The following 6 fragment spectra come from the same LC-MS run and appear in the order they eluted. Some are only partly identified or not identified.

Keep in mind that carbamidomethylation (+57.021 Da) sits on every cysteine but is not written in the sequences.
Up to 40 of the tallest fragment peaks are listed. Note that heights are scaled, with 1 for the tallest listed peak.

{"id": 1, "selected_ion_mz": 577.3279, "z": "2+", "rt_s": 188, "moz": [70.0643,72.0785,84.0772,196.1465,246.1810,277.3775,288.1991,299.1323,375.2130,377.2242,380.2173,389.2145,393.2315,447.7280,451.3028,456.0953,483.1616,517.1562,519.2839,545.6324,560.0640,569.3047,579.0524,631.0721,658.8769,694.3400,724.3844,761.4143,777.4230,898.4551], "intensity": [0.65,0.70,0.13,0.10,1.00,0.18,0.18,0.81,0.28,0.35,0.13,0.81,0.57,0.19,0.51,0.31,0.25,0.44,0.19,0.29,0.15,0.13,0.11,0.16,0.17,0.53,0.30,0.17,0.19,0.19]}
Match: RVHPVSTMVK, 85% or anything else, 15%
Source protein: L-lactate dehydrogenase (LDHC, A0A5F5PIH4)
Order not fixed by the main ion series: R1-V2, P4-T7, V9-K10
What each peak is: {"70.06": "imm. P", "72.08": "imm. V", "246.18": "y2", "377.22": "y3", "380.22": "b7-H2O 2+", "389.21": "b7 2+", "393.23": "b3", "761.41": "y7", "777.42": "b7", "898.46": "y8"}

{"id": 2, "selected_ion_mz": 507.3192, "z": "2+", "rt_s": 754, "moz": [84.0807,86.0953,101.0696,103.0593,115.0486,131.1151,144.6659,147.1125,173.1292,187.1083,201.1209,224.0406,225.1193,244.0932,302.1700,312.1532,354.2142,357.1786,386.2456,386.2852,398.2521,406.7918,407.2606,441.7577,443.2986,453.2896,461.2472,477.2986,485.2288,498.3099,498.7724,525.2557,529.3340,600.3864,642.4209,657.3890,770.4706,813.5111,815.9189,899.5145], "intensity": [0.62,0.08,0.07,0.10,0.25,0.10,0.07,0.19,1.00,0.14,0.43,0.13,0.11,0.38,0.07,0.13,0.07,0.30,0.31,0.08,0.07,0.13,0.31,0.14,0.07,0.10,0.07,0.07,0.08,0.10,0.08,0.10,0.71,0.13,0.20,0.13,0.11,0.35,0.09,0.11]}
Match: TVTIKVPQK, 60% or anything else, 40%
What each peak is: {"84.08": "imm. K-NH3", "86.10": "imm. L/I", "101.07": "imm. Q", "147.11": "y1", "173.13": "a2", "201.12": "b2", "302.17": "b3", "354.21": "y3-H2O", "398.25": "y7-H2O 2+", "407.26": "y7 2+", "498.31": "precursor-H2O 2+", "642.42": "b6", "813.51": "y7"}

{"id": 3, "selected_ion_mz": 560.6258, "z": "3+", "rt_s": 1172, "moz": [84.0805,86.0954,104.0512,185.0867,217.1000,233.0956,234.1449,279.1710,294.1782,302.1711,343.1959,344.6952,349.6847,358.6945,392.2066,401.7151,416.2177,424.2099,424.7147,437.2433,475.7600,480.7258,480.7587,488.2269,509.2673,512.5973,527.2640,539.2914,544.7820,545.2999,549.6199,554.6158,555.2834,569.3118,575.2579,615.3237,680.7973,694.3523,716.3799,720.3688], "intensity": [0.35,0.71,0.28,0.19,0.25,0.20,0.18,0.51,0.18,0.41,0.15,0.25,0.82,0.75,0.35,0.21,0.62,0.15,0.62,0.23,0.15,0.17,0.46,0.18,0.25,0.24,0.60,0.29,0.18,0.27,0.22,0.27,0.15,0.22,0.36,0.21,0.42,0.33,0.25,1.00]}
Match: GGHIHLTMLGAMQVSK, 90%
Source protein: 3-oxoacid CoA-transferase (OXCT2, A0A9L0S1J1)
Order not fixed by the main ion series: G1-T7, M12-V14, S15-K16
What each peak is: {"84.08": "imm. K-NH3", "86.10": "imm. L/I", "104.05": "imm. M", "234.14": "y2", "349.68": "b7-H2O 2+", "358.69": "b7 2+", "424.21": "b8 2+", "480.76": "b9 2+", "509.27": "b10 2+", "544.78": "b11 2+", "554.62": "precursor-H2O 3+", "716.38": "b7", "720.37": "y7"}

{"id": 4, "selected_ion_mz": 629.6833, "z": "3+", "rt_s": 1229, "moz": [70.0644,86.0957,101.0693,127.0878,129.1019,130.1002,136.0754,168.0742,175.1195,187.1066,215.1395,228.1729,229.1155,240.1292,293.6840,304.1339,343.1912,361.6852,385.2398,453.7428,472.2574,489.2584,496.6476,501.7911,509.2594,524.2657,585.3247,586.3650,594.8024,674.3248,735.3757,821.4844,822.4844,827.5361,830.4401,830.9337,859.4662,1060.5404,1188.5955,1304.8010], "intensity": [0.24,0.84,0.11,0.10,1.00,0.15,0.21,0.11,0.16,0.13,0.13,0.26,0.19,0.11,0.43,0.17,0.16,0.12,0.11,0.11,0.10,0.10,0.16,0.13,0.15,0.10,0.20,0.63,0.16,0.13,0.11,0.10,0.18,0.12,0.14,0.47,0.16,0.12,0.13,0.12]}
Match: VKDLEGMISSQIPSVKR, 90%
Source protein: Transmembrane and coiled-coil domains 2 (TMCO2, A0A3Q2IA66)
Order not fixed by the main ion series: V1-K2, L4-E5, G6-S10, P13-K16
What each peak is: {"70.06": "imm. P", "86.10": "imm. L/I", "175.12": "y1", "187.11": "int. SV", "228.17": "b2", "293.68": "y5 2+", "343.19": "b3", "585.32": "b5", "586.37": "y5", "594.80": "b11 2+", "830.44": "y15 2+", "1060.54": "b10", "1188.60": "b11"}

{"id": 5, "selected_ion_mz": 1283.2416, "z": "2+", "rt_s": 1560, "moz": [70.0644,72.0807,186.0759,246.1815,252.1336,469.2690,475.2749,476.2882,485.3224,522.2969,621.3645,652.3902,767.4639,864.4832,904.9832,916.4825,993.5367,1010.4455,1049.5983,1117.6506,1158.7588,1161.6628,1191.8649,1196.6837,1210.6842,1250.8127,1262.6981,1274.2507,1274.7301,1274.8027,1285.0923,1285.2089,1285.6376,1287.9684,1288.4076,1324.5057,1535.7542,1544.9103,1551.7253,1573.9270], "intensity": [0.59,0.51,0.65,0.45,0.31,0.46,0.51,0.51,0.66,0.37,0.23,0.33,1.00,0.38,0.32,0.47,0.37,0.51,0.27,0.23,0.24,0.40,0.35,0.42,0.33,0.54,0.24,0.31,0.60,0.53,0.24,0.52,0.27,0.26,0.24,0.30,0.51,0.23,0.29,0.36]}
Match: GVAGALRPLVQAAVTPAPEPPVLDVK, 60% or anything else, 40%
What each peak is: {"70.06": "imm. P", "72.08": "imm. V", "246.18": "y2", "469.27": "b6", "652.39": "b14 2+", "767.46": "y7", "1161.66": "y11", "1196.68": "y24-NH3 2+", "1262.70": "y12", "1274.25": "precursor-H2O 2+", "1274.73": "precursor-NH3 2+"}

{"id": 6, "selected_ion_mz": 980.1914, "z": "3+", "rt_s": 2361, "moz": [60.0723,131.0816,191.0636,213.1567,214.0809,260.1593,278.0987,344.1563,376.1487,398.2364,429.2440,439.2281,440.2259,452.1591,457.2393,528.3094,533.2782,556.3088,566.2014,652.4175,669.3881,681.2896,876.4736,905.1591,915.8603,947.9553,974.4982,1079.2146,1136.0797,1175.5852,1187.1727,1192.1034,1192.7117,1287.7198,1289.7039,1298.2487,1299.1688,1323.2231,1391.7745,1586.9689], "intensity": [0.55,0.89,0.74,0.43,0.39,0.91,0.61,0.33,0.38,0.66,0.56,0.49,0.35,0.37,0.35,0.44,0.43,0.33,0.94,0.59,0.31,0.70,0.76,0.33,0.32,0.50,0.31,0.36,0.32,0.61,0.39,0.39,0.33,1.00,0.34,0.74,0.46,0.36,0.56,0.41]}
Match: GTGGALVLVLYDKIKEFLNIDIGGSSSGD, 90%
Source protein: ADP/ATP translocase (SLC25A31, F7DPW3)
Order not fixed by the main ion series: G1-A5, V9-Y11, D12-K13, I14-I22, G28-D29
What each peak is: {"131.08": "a2", "191.06": "y2", "213.16": "int. LV", "278.10": "y3", "344.16": "b5", "429.24": "a6", "439.23": "b6-H2O", "452.16": "y5", "457.24": "b6", "528.31": "a7", "556.31": "b7", "566.20": "y7", "669.39": "b8", "947.96": "y18 2+", "974.50": "precursor-NH3 3+", "1187.17": "b22 2+", "1192.10": "y22 2+", "1287.72": "b13", "1289.70": "y24-NH3 2+"}

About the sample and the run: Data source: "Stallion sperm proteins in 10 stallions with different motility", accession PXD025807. This one is from Equus caballus. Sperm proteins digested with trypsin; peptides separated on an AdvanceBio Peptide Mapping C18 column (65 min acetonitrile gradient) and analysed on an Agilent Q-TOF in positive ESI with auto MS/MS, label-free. Recorded for this sample: material: spermatozoa; method: reversed-phase UHPLC, positive ESI, Q-TOF, auto MS/MS, label-free. Enzymatic digestion was performed using trypsin. Fragmentation method: CID.